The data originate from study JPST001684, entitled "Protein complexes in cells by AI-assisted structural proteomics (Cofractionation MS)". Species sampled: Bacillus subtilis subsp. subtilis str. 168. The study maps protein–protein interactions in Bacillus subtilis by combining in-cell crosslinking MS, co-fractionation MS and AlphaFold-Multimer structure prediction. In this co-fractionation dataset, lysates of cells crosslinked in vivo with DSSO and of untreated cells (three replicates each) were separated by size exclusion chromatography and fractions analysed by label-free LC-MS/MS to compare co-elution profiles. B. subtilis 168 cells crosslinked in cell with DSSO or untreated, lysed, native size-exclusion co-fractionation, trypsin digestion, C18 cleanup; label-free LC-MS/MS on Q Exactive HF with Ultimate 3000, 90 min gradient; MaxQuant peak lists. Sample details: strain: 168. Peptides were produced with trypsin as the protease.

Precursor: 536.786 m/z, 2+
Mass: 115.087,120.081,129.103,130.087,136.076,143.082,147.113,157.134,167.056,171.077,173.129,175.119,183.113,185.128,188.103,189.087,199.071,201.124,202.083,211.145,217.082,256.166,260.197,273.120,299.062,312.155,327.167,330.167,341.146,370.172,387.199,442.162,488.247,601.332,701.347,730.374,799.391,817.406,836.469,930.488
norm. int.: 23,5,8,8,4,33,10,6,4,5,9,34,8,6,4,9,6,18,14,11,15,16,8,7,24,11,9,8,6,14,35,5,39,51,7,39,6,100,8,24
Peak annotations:
175.119	y1
387.199	y3
488.247	y4
601.332	y5
730.374	y6
817.406	y7
930.488	y8
143.082	b2
256.166	b3
273.120	y2-NH3
370.172	y3-NH3
799.391	y7-H2O
115.087	a2
157.134	int. AL-CO
173.129	int. LS-CO
183.113	int. LS-H2O
185.128	int. AL
189.087	int. SE-CO
199.071	int. SE-H2O
201.124	int. LS
217.082	int. SE
312.155	int. LSE-H2O
330.167	int. LSE
Proposed sequence: AALSELTPDR
P(correct): 99%
Could also be: nothing close
Modifications: none; Formula: C45H77N13O17; Bonds covered: 7 of 9; Protein match: 4-deoxy-L-threo-5-hexosulose-uronate ketol-isomerase (kduI, P50843); Measured neutral mass: 1071.557 Da; Order not shown by the fragments: P8-D9